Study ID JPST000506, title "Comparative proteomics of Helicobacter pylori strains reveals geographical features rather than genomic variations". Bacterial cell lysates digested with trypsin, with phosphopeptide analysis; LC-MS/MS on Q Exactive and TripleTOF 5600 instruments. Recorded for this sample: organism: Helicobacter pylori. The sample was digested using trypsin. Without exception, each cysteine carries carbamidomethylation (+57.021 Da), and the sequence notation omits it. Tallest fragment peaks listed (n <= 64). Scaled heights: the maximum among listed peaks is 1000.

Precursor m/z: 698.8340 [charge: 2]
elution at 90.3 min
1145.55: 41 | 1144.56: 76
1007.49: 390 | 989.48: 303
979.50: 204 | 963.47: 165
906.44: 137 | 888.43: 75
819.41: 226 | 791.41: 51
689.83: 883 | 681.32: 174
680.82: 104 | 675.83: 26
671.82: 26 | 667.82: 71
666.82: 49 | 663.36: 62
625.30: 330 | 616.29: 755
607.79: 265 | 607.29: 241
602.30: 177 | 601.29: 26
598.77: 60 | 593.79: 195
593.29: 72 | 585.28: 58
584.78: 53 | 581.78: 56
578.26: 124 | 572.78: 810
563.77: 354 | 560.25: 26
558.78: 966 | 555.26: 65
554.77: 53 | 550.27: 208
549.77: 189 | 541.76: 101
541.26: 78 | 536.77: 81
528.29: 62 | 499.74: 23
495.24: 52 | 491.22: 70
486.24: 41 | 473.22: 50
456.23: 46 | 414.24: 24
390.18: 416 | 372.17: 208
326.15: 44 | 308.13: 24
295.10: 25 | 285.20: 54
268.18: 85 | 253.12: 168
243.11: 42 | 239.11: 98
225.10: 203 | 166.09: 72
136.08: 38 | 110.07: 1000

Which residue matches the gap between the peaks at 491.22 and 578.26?
Difference 87.04, in line with serine (S) (residue mass 87.03).

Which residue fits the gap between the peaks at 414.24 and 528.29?
The peaks are 114.05 apart, matching asparagine (N) with residue mass 114.04.

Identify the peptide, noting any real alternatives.
1. KRENYQSTHSF - 99%

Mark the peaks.
110.07 → immonium H
689.83 → parent-H2O++
572.78 → b(9)++
616.29 → b(10)++
390.18 → y(3)
1007.49 → b(8)
563.77 → b(9)-H2O++
989.48 → b(8)-H2O
607.79 → b(10)-NH3++
607.29 → b(10)-H2O++
819.41 → b(6)
372.17 → y(3)-H2O
979.50 → a(8)
225.10 → internal HS
253.12 → y(2)
906.44 → b(7)
578.26 → y(5)
239.11 → internal TH
268.18 → b(2)-NH3
888.43 → b(7)-H2O
166.09 → y(1)
491.22 → y(4)
528.29 → b(4)
285.20 → b(2)
495.24 → b(8)-H2O++
791.41 → a(6)
326.15 → internal STH
136.08 → immonium Y
560.25 → y(5)-H2O
414.24 → b(3)
308.13 → internal STH-H2O

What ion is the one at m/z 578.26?
The ion y(5) accounts for m/z 578.26: the last 5 residues (STHSF), charge 1+.

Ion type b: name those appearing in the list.
b2, b3, b4, b6, b7, b8, b9 and b10.